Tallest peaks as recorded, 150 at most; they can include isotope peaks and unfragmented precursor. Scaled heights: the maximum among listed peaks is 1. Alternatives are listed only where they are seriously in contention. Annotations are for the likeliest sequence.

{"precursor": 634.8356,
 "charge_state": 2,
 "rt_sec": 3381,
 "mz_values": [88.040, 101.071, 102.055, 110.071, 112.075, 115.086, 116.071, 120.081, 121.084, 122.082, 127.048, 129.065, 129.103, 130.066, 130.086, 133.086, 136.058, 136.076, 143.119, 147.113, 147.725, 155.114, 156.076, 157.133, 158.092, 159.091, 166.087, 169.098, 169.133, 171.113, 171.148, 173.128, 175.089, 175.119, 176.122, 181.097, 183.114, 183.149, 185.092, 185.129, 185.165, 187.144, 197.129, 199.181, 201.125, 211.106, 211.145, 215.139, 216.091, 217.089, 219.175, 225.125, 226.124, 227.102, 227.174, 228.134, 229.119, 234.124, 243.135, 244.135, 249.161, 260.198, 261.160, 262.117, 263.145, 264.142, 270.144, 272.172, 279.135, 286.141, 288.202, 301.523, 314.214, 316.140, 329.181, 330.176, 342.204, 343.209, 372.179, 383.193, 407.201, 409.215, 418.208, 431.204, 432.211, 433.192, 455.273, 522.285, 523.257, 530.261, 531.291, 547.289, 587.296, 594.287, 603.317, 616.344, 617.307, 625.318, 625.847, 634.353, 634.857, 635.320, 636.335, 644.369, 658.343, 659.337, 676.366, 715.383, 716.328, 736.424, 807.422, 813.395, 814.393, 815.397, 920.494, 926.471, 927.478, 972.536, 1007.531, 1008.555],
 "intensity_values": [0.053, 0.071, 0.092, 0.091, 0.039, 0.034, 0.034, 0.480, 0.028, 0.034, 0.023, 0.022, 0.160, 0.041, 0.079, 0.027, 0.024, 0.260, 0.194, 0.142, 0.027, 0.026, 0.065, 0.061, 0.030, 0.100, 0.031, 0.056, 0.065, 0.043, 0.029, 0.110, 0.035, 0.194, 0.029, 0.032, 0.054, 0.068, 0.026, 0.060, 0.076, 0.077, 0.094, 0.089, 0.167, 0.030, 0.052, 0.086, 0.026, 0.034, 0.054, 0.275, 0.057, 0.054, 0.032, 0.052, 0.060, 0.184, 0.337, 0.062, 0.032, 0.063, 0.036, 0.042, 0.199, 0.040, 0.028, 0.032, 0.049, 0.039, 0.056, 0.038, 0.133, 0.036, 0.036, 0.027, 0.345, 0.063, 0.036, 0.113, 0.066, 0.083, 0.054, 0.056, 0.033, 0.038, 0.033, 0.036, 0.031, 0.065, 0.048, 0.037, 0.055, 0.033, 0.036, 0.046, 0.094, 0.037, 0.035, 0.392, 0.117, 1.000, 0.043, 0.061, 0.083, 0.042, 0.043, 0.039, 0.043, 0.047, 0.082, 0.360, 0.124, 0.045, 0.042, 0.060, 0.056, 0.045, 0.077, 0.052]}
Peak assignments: y1+ +K (147.113) | y3+ +FD (409.215) | y4+ +I (522.285) | y6+ +K[Formyl]E (807.422) | y7+ +I (920.494) | b2+ +NF (262.117) | b8+ (1007.531) | y1-H2O+ (129.103) | y1-NH3+ (130.086) | a2+ (234.124) | immonium D (88.040) | immonium E (102.055) | immonium F (120.081) | immonium F isotope (121.084)
Ranking:
#1 NFSIK[Formyl]EIFDK (prob. 75%)
Precursor neutral mass: 1267.657 Da

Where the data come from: Biological source: Homo sapiens. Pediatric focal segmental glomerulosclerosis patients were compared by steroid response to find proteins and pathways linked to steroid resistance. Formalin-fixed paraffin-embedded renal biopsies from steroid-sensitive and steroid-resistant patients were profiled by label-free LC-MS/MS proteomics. Experimental condition: material: kidney biopsy, formalin-fixed paraffin-embedded; clinical group: focal segmental glomerulosclerosis (children). Digestion: trypsin. The mass spectrometer used was Q Exactive HF, with HCD as the fragmentation method.